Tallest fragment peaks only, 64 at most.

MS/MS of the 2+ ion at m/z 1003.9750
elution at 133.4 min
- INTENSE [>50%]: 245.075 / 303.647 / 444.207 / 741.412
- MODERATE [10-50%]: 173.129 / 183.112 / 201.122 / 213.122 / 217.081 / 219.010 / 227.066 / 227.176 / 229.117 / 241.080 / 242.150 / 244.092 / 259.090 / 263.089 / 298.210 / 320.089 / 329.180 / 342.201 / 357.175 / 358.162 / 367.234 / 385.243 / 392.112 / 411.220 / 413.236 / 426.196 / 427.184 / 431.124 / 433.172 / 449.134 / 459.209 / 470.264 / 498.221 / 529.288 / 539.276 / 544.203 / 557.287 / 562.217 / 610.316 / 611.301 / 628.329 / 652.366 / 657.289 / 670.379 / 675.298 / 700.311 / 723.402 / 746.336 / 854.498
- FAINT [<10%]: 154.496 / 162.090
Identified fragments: y2 +ED 263.09 | b2 +SL 201.12 | b3 +Q 329.18 | b4 +D 444.21 | b5 +I 557.29 | b6 +I 670.38 | b7 +A 741.41 | b8 +I 854.50 | y2-H2O 245.08 | b2-H2O 183.11 | b4-H2O 426.20 | b4-NH3 427.18 | b5-H2O 539.28 | b6-H2O 652.37 | b7-H2O 723.40 | a2 173.13 | int. SE 217.08 | int. II 227.18 | int. DI 229.12 | int. EE-H2O 241.08 | int. LQ 242.15 | int. QD 244.09 | int. EE 259.09 | int. IIA 298.21 | int. GM[Oxidation]D 320.09 | int. DII 342.20 | int. LQD 357.18 | int. DEL 358.16 | int. M[Oxidation]DE 392.11 | int. DIIA 413.24 | int. LGM[Oxidation]D 433.17 | int. GM[Oxidation]DE 449.13 | int. ELSE 459.21
Peptide matches: {"SLQDIIAILGM[Oxidation]DELSEED": "90%"}
Modified residues: oxidation on M11 | Elemental formula: C84H139N19O35S | Monoisotopic mass: 2005.9402 Da | Mass error: -2.4 ppm | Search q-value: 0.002 | Measured neutral mass: 2005.935 Da | Specificity: one end was not made by the enzyme | Order not shown by the fragments: S1-L2, L9-E16, E17-D18

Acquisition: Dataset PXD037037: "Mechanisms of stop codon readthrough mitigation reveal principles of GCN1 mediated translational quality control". Species listed for the study: Caenorhabditis elegans and Homo sapiens. The proteins underwent trypsin digestion. Tandem mass spectra were obtained on Q Exactive HF by means of HCD fragmentation.